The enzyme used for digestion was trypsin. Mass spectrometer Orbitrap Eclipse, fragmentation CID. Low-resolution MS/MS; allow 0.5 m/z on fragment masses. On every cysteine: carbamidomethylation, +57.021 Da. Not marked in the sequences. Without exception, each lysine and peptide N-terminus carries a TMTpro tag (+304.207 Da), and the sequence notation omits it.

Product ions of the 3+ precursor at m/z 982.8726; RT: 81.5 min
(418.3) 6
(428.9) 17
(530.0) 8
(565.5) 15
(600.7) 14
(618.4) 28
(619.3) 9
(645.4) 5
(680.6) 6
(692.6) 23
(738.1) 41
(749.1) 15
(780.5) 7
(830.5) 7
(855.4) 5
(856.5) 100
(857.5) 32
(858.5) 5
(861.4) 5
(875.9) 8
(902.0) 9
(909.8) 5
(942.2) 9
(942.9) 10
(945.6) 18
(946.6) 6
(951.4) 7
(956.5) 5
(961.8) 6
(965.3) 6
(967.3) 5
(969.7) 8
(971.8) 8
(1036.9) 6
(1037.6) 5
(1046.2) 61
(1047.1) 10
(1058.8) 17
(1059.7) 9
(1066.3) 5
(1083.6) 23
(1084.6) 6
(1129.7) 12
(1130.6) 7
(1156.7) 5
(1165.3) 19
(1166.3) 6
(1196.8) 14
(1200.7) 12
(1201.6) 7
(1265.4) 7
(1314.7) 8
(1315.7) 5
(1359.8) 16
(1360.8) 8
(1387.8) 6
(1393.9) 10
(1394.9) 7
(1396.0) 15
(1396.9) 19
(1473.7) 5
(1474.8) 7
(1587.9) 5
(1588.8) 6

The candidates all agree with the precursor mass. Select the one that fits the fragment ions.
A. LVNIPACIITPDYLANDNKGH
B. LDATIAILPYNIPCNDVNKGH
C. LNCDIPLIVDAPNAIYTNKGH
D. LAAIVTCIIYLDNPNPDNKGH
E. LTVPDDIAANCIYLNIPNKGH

Pick E, LTVPDDIAANCIYLNIPNKGH. Matched ions (b and y): 6 for A, 5 for B, 7 for C, 6 for D and 22 for E.

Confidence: confident, 99%
Ion assignments:
418.3	b1
428.9	y5^2+
565.5	b8^2+
618.4	b3
619.3	b3 isotope
645.4	y3
680.6	y9^2+
738.1	b11^2+
830.5	b5
856.5	y5
857.5	y5 isotope
875.9	b13^2+
945.6	b6
946.6	b6 isotope
969.7	y6
1046.2	b16^2+
1083.6	y7
1084.6	y7 isotope
1129.7	b8
1130.6	b8 isotope
1165.3	y18^2+
1196.8	y8
1200.7	b9
1201.6	b9 isotope
1265.4	y20^2+
1314.7	b10
1315.7	b10 isotope
1359.8	y9
1360.8	y9 isotope
1396.0	b20^2+
1474.8	b11
1587.9	b12
1588.8	b12 isotope